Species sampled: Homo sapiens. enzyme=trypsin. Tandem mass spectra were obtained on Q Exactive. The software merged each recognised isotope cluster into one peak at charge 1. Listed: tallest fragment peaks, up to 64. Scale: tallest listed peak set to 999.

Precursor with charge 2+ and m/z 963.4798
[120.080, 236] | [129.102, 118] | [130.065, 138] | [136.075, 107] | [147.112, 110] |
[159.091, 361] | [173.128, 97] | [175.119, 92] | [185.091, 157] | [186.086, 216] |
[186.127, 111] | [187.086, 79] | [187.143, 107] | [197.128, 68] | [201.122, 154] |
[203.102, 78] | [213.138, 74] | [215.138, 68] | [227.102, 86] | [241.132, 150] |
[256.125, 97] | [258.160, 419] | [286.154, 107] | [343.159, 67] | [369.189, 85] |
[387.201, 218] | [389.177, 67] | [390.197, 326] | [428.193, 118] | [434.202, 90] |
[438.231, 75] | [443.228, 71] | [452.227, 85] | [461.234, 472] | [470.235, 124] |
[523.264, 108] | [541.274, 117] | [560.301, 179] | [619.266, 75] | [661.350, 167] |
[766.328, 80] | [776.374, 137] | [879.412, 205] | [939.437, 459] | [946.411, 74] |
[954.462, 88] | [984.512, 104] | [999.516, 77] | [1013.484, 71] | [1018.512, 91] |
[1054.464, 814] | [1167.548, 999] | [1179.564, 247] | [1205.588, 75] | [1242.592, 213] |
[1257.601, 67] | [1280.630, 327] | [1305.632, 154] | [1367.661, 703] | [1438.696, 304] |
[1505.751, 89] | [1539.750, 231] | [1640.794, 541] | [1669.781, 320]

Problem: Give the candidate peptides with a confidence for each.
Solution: WVTTASLLDYDTVAGADK
Conf.: 99%

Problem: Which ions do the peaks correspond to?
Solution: 129.10 is y1-H2O; 136.08 is Y immonium; 147.11 is y1; 159.09 is W immonium; 173.13 is int(VT-CO); 185.09 is int(TT-H2O); 201.12 is int(VT); 203.10 is int(TT); 258.16 is a2; 286.15 is b2; 369.19 is b3-H2O; 387.20 is b3; 390.20 is y4; 461.23 is y5; 470.24 is b4-H2O; 541.27 is b5-H2O; 560.30 is y6; 661.35 is y7; 776.37 is y8; 939.44 is y9; 954.46 is parent-H2O 2+; 1054.46 is y10; 1167.55 is y11; 1280.63 is y12; 1367.66 is y13; 1438.70 is y14; 1539.75 is y15; 1640.79 is y16

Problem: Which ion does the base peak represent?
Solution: The annotation at m/z 1167.548 is y11, which stands for the last 11 residues (LDYDTVAGADK), charge 1+.

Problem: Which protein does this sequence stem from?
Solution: Splicing factor 3B subunit 3 (SF3B3, Q15393), residues 1032 to 1049.